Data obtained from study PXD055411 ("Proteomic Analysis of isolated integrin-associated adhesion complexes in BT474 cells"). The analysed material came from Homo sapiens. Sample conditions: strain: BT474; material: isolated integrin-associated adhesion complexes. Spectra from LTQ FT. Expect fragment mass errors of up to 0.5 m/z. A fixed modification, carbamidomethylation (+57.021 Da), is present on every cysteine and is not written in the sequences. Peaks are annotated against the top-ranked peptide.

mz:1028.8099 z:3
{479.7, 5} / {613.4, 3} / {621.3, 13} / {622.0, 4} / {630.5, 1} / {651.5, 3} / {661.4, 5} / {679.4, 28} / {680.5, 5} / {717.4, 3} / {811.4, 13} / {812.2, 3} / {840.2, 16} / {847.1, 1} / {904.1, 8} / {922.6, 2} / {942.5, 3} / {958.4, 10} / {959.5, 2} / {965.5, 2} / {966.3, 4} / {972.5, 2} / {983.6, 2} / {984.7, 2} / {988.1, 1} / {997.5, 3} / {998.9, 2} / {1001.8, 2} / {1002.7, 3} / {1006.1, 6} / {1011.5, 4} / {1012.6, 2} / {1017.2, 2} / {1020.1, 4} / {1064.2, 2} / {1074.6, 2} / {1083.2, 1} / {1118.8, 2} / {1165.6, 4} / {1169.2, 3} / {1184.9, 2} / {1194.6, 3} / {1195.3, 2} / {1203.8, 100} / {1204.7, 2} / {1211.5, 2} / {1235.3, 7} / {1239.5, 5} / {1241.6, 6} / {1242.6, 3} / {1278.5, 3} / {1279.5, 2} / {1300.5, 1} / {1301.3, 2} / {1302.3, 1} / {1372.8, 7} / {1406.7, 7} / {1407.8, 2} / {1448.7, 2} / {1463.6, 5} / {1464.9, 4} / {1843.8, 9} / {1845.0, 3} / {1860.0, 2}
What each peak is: no ion series assigned
Candidates, best first: unknown